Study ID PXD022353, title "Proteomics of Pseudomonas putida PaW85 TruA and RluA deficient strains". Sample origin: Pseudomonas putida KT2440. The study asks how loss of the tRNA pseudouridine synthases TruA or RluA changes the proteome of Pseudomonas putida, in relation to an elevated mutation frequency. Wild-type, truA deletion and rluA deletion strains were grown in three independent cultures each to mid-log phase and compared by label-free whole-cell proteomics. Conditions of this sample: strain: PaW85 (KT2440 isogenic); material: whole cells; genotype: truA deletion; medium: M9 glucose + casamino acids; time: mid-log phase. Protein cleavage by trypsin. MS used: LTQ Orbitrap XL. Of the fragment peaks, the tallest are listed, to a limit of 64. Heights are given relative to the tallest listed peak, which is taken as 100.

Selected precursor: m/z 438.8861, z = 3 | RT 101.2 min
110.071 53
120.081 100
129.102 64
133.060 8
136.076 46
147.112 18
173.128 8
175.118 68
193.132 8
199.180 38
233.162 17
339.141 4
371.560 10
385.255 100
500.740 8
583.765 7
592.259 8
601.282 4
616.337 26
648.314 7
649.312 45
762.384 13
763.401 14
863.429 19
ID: ISNHTDFDPLR
How sure: 0.99
Modifications: none
Molecular formula: C57H87N17O19
Mass error: +0.0 ppm
Bonds covered: 6 of 10
Protein match: Cobyric acid synthase (cobQ, Q88M97)
Protein positions: 259-269
Protein's organism: Pseudomonas putida
Order not fixed by the main ion series: S2-N3, D6-D8, P9-L10
Fragment annotation: 175.118 = y(1), 385.255 = y(3), 193.132 = y(3)^2+, 762.384 = y(6), 863.429 = y(7), 500.740 = y(8)^2+, 601.282 = y(10)^2+, 173.128 = a(2), 339.141 = SNH internal, 110.071 = imm(H), 120.081 = imm(F)